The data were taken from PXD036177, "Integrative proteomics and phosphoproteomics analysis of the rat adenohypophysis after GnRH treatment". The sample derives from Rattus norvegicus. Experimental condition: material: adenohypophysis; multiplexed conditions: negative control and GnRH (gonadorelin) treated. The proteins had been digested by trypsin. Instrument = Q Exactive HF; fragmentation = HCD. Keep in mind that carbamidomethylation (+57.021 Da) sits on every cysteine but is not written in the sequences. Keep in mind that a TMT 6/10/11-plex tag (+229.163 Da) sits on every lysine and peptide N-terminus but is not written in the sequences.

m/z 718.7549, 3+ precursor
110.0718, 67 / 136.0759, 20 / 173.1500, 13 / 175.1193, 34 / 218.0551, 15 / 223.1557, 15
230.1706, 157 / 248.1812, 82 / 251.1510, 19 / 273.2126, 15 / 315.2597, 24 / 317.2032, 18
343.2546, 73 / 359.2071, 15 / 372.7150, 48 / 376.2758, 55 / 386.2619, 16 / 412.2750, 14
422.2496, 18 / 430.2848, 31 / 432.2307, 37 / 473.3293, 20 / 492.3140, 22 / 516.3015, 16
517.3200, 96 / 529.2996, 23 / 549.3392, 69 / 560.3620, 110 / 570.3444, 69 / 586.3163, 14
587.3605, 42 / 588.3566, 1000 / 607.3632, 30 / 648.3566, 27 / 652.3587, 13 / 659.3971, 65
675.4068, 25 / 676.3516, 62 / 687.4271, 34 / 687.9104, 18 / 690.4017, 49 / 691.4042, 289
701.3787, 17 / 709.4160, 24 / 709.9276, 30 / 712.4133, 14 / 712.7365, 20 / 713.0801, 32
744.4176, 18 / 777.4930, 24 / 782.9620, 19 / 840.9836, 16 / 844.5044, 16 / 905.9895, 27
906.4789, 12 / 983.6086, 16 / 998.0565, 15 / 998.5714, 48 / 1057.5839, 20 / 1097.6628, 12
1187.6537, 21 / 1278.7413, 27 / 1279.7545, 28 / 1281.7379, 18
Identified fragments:
tag ion 230.1706
y(8)++ 549.3392
immonium H 110.0718
b(4)++ 372.7150
y(1) 175.1193
prec-NH3+++ 713.0801
b(3) 607.3632
b(7)++ 529.2996
y(7)++ 492.3140
b(7) 1057.5839
prec-H2O+++ 712.7365
immonium Y 136.0759
b(4) 744.4176
b(5)++ 422.2496
y(7) 983.6086
y(3) 359.2071
b(8)++ 586.3163
y(8) 1097.6628
Putative IDs:
#1 YTLHVVDNPAVKPSR	90%
PTMs: only the fixed ones; Chemical formula: C92[13C]8H162N24[15N]2O26; Mass error: +3.1 ppm; Intensity explained: 19%; Protein match: eEF1A lysine and N-terminal methyltransferase (Mettl13, A0A8I5ZV13); Location: 283-297; Measured neutral mass: 2153.243 Da